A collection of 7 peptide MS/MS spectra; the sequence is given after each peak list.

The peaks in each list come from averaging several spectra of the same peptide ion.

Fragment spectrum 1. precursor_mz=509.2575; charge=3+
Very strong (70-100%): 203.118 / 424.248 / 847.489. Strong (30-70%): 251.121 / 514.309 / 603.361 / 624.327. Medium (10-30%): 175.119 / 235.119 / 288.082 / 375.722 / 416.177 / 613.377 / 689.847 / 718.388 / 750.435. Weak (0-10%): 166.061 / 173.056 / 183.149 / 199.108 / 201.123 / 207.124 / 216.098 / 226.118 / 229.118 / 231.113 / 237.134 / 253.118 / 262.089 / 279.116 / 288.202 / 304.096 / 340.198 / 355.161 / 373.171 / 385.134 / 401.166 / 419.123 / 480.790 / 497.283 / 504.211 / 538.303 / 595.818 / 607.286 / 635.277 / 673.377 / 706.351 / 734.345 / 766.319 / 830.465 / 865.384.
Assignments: y1 175.119 | y4 514.309 | y5 613.377 | y6 750.435 | y6++ 375.722 | y7 847.489 | y7++ 424.248 | y8++ 480.790 | y9++ 538.303 | y10++ 595.818 | y11++ 624.327 | y12++ 689.847 | b2 279.116 | y4-NH3 497.283 | y7-NH3 830.465 | a2 251.121 | internal GD 173.056 | internal DI-CO 201.123 | internal PH-CO 207.124 | internal DI 229.118 | internal PH 235.119 | internal HV 237.134 | internal GDD 288.082 | internal MGD 304.096 | internal PNK 340.198 | internal GDDI 401.166 | internal MGDD 419.123 | internal PHVPNK 673.377
Peptide candidates: {"FMGDDIPHVPNKR": "very strong, 99%"}
Cleavages seen: 10 of 12
Protein: Aconitate hydratase B (acnB, P36683)

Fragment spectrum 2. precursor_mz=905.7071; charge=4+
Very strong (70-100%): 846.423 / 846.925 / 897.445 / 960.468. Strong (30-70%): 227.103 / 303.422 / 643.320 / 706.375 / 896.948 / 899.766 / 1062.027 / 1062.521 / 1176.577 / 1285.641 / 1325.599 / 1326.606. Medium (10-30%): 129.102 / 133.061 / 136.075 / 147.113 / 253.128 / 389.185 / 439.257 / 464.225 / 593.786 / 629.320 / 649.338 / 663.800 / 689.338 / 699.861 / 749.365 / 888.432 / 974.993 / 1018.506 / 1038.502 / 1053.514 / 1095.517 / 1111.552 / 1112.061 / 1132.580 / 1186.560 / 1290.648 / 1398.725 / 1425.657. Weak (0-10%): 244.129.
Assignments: y2 253.128 | y4 464.225 | y6 649.338 | y9 1038.502 | y10 1095.517 | y12 1325.599 | y16++ 846.423 | y17++ 896.948 | y19++ 974.993 | y20++ 1018.506 | y21++ 1062.027 | y22++ 1111.552 | b5 689.338 | b8 960.468 | b10 1186.560 | b10++ 593.786 | b11 1285.641 | b11++ 643.320 | b12 1398.725 | b12++ 699.861 | b13++ 749.365 | y17-NH3++ 888.432 | y21-NH3++ 1053.514 | internal PE 227.103 | internal SGV 244.129 | internal PEVI 439.257 | Y immonium 136.075 | y16++ iso1 846.925 | y17++ iso1 897.445 | y21++ iso1 1062.521 | y22++ iso1 1112.061 | y12 iso1 1326.606
Peptide candidates: {"FYQHLN(deam)GVPEVIVSSGVTPVGITEGPYEGKPNPH": "strong, 90%"}
Cleavages seen: 16 of 33

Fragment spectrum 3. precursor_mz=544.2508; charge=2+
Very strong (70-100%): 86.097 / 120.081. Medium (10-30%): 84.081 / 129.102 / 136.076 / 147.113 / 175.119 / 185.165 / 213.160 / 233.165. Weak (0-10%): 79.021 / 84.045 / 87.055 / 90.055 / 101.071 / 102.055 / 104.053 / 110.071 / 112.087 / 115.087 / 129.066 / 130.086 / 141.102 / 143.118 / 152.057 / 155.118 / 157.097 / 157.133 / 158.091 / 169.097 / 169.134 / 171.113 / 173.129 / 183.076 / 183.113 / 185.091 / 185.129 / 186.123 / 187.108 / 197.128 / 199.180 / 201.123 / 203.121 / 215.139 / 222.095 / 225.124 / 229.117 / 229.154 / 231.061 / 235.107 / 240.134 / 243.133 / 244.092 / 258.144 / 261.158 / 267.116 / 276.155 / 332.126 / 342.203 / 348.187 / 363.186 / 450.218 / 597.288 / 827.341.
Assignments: y1 147.113 | y2 276.155 | y3 363.186 | y4 450.218 | y5 597.288 | y7 827.341 | b2 261.158 | y1-H2O 129.102 | y1-NH3 130.086 | y2-H2O 258.144 | a2 233.165 | a3 348.187 | internal LN(deam)-CO 201.123 | internal LN(deam) 229.117 | internal N(deam)D 231.061 | internal FS 235.107 | E-H2O immonium 84.045 | K-NH3 immonium 84.081 | L/I immonium 86.097 | E immonium 102.055 | F immonium 120.081
Peptide candidates: {"FLN(deam)DFSSEK": "very strong, 99%"}
Cleavages seen: 6 of 8

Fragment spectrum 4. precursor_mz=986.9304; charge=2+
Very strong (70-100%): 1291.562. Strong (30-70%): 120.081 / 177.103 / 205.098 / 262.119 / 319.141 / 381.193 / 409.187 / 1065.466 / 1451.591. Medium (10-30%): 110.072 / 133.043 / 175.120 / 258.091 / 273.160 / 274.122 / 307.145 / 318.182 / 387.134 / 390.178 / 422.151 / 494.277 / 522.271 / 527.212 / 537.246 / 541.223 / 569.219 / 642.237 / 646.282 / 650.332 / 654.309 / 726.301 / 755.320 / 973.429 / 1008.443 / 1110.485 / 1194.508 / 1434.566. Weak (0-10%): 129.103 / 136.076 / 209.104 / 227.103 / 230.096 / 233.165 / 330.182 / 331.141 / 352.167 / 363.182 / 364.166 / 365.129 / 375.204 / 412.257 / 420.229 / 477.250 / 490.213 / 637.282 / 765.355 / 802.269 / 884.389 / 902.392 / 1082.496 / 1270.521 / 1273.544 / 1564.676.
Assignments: y2 319.141 | y3 390.178 | y4 537.246 | y5 650.332 | y6 765.355 | y9 1008.443 | y10 1065.466 | y11 1194.508 | y12 1291.562 | y12++ 646.282 | y13 1451.591 | y13++ 726.301 | y14 1564.676 | b2 205.098 | b3 262.119 | b4 409.187 | b5 522.271 | y12-H2O 1273.544 | y12-H2O++ 637.282 | a2 177.103 | a4 381.193 | a5 494.277 | internal AH 209.104 | internal PE 227.103 | internal C(cam)P-CO 230.096 | internal C(cam)P 258.091 | internal IC(cam) 274.122 | internal GFI 318.182 | internal FGF 352.167 | internal C(cam)PE 387.134 | internal PEGGGE 527.212 | H immonium 110.072 | F immonium 120.081 | C(cam) immonium 133.043 | Y immonium 136.076
Peptide candidates: {"GFGFIC(cam)PEGGGEDIFAHY": "very strong, 99%"}
Cleavages seen: 13 of 17
Protein: Cold shock-like protein CspD (cspD, P0A968)

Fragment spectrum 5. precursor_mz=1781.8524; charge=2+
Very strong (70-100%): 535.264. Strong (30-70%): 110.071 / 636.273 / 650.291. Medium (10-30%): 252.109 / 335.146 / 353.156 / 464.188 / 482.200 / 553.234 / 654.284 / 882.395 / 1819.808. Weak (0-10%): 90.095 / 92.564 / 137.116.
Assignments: y5 535.264 | y6 650.291 | y17 1819.808 | b3 252.109 | b4 353.156 | b5 482.200 | b6 553.234 | b7 654.284 | b9 882.395 | b4-H2O 335.146 | b5-H2O 464.188 | b7-H2O 636.273 | H immonium 110.071
Peptide candidates: {"GGHTEATIDLMTLAGFKPAGVLC(cam)ELTNDDGTMAR": "strong, 90%"}
Cleavages seen: 9 of 33
Protein: 3,4-dihydroxy-2-butanone 4-phosphate synthase (ribB, P0A7J0)

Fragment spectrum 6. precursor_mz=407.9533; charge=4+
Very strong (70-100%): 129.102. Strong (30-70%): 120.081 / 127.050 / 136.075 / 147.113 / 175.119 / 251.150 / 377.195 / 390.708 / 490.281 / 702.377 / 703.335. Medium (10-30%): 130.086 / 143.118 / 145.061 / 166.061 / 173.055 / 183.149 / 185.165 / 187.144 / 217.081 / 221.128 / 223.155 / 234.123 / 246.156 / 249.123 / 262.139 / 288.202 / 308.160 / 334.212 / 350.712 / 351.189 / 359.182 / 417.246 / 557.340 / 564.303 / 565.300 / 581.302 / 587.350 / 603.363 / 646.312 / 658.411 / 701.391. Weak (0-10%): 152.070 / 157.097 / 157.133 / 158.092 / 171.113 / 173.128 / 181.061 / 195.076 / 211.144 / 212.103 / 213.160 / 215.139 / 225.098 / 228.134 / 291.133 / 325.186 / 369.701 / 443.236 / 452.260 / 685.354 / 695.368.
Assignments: y1 147.113 | y2 262.139 | y6 695.368 | y11+++ 443.236 | b2 173.055 | y1-H2O 129.102 | y1-NH3 130.086 | a2 145.061 | F immonium 120.081 | Y immonium 136.075
Peptide candidates: {"GDEALREYSAKFDK": "strong, 90%"}
Cleavages seen: 5 of 13
Protein: Histidinol dehydrogenase (hisD, P06988)

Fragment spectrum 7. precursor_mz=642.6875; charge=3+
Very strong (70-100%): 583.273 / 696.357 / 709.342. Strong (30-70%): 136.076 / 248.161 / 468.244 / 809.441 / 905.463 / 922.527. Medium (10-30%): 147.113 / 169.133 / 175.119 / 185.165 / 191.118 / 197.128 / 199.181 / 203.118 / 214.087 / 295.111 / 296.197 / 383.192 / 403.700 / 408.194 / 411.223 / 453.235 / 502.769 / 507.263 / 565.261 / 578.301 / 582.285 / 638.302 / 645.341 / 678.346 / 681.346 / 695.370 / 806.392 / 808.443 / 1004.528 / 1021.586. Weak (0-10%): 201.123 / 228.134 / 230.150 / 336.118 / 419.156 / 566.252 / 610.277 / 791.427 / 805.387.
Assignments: y1 147.113 | y2 248.161 | y3 411.223 | y4 468.244 | y5 583.273 | y6 696.357 | y7 809.441 | y8 922.527 | y9 1021.586 | b2 295.111 | b3 408.194 | b4 507.263 | b5 638.302 | b6 709.342 | b7 806.392 | b8 905.463 | b9 1004.528 | y2-H2O 230.150 | y5-H2O 565.261 | y5-NH3 566.252 | y6-H2O 678.346 | y7-H2O 791.427 | b6-CH4SO 645.341 | a6 681.346 | internal PV-CO 169.133 | internal PV 197.128 | internal PVV 296.197 | internal N(deam)GY 336.118 | Y immonium 136.076
Peptide candidates: {"FM(ox)LVMAPVVLLIN(deam)GYTK": "very strong, 99%"}
Cleavages seen: 15 of 16
Protein: Magnesium-transporting ATPase, P-type 1 (mgtA, P0ABB8)

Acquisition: In terms of species, the sample is from Escherichia coli. Fragmentation type: HCD.